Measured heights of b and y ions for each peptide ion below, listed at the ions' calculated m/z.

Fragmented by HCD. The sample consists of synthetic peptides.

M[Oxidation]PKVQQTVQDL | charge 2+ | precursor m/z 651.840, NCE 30
(132.102,58%) [y1] (245.095,17%) [b2] (247.129,67%) [y2] (364.692,15%) [b6²⁺]
(373.190,12%) [b3] (375.187,92%) [y3] (464.750,36%) [b8²⁺] (472.259,24%) [b4]
(474.256,11%) [y4] (528.779,21%) [b9²⁺] (575.304,6%) [y5] (586.292,36%) [b10²⁺]
(600.317,32%) [b5] (703.362,8%) [y6] (728.376,41%) [b6] (829.424,70%) [b7]
(831.421,3%) [y7] (928.492,100%) [b8] (1056.551,21%) [b9] (1058.584,3%) [y9]
(1171.578,12%) [b10]

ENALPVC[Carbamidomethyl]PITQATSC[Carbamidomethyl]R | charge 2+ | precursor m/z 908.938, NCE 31
(175.119,1%) [y1] (244.093,27%) [b2] (315.130,90%) [b3] (335.150,1%) [y2]
(422.182,3%) [y3] (428.214,9%) [b4] (517.258,4%) [y9²⁺] (523.229,5%) [y4]
(594.266,7%) [y5] (597.274,18%) [y10²⁺] (695.334,30%) [y12²⁺] (722.325,7%) [y6]
(751.876,6%) [y13²⁺] (823.373,14%) [y7] (936.457,3%) [y8] (1033.510,69%) [y9]
(1193.540,29%) [y10] (1292.609,6%) [y11] (1294.646,1%) [b12] (1389.661,100%) [y12]

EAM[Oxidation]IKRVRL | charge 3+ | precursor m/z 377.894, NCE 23
(132.102,2%) [y1] (201.087,5%) [b2] (272.190,14%) [y4²⁺] (336.237,81%) [y5²⁺]
(348.122,2%) [b3] (387.271,3%) [y3] (392.779,93%) [y6²⁺] (466.297,100%) [y7²⁺]
(500.790,24%) [b8²⁺] (501.816,64%) [y8²⁺]

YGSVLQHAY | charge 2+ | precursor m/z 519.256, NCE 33
(182.081,22%) [y1] (221.092,74%) [b2] (253.118,8%) [y2] (308.124,37%) [b3]
(316.164,4%) [y5²⁺] (390.177,100%) [y3] (393.201,2%) [b7²⁺] (407.193,3%) [b4]
(428.719,7%) [b8²⁺] (518.236,21%) [y4] (520.277,3%) [b5] (631.320,55%) [y5]
(648.335,2%) [b6] (730.388,16%) [y6] (785.394,2%) [b7] (817.420,28%) [y7]
(856.431,10%) [b8] (874.442,48%) [y8]

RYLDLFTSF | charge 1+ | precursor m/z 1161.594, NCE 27
(320.172,2%) [b2] (433.256,6%) [b3] (548.283,100%) [b4] (661.367,5%) [b5]
(808.435,3%) [b6] (909.483,5%) [b7] (996.515,7%) [b8]

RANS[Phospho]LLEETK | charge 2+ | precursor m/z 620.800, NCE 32
(147.113,76%) [y1] (228.146,8%) [b2] (248.160,100%) [y2] (342.188,11%) [b3]
(377.203,25%) [y3] (506.246,22%) [y4] (619.330,10%) [y5] (732.414,12%) [y6]
(735.355,30%) [b6] (864.398,31%) [b7] (993.440,32%) [b8] (1094.488,10%) [b9]

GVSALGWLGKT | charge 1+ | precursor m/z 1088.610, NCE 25
(248.160,3%) [y2] (305.182,9%) [y3] (315.166,6%) [b4] (418.266,31%) [y4]
(428.250,15%) [b5] (485.272,26%) [b6] (604.345,36%) [y5] (661.367,77%) [y6]
(671.351,90%) [b7] (774.451,33%) [y7] (784.435,100%) [b8] (841.457,39%) [b9]
(845.488,19%) [y8] (932.520,36%) [y9] (969.552,61%) [b10]

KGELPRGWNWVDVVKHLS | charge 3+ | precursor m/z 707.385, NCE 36
(106.050,8%) [y1] (110.071,100%) [imm. H] (186.124,12%) [b2] (219.134,14%) [y2]
(315.166,14%) [b3] (356.193,90%) [y3] (399.229,2%) [y7²⁺] (428.250,12%) [b4]
(448.764,4%) [y8²⁺] (462.756,4%) [b8²⁺] (484.288,26%) [y4] (519.778,18%) [b9²⁺]
(583.356,8%) [y5] (598.825,39%) [y10²⁺] (612.817,20%) [b10²⁺] (662.352,14%) [b11²⁺]
(682.425,8%) [y6] (719.865,49%) [b12²⁺] (720.375,41%) [y12²⁺] (769.399,22%) [b13²⁺]
(797.452,18%) [y7] (818.933,8%) [b14²⁺] (846.952,8%) [y14²⁺] (882.981,2%) [b15²⁺]
(896.520,8%) [y8] (903.494,2%) [y15²⁺] (924.505,4%) [b8] (996.526,14%) [y17²⁺]
(1038.548,12%) [b9] (1196.642,4%) [y10] (1224.627,4%) [b10]

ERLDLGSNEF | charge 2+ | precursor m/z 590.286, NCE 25
(166.086,81%) [y1] (286.151,5%) [b2] (295.129,9%) [y2] (342.687,3%) [b6²⁺]
(386.203,3%) [b7²⁺] (399.235,5%) [b3] (409.172,7%) [y3] (443.225,13%) [b8²⁺]
(507.746,66%) [b9²⁺] (514.262,26%) [b4] (553.225,5%) [y5] (627.346,47%) [b5]
(684.367,36%) [b6] (771.400,48%) [b7] (885.442,86%) [b8] (894.420,3%) [y8]
(1014.485,100%) [b9]

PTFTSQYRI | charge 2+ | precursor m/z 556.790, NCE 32
(132.102,2%) [y1] (199.108,33%) [b2] (288.203,2%) [y2] (346.176,3%) [b3]
(447.224,3%) [b4] (451.266,7%) [y3] (491.243,4%) [b8²⁺] (579.325,9%) [y4]
(666.357,34%) [y5] (767.405,55%) [y6] (914.473,100%) [y7] (981.479,2%) [b8]
(1015.521,79%) [y8]

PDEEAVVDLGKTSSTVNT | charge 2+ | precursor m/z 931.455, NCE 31
(120.066,7%) [y1] (213.087,35%) [b2] (234.108,25%) [y2] (342.130,76%) [b3]
(471.172,64%) [b4] (542.209,100%) [b5] (641.278,95%) [b6] (740.346,22%) [b7]
(855.373,24%) [b8] (894.453,33%) [y9] (968.457,13%) [b9] (1007.537,20%) [y10]
(1122.564,49%) [y11] (1221.632,49%) [y12] (1391.738,16%) [y14]

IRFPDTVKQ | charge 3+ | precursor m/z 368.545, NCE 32
(147.076,23%) [y1] (209.134,3%) [b3²⁺] (270.192,100%) [b2] (275.171,73%) [y2]
(374.240,15%) [y3] (417.261,85%) [b3] (495.772,4%) [y8²⁺] (590.314,7%) [y5]
(629.341,44%) [b5] (730.388,5%) [b6]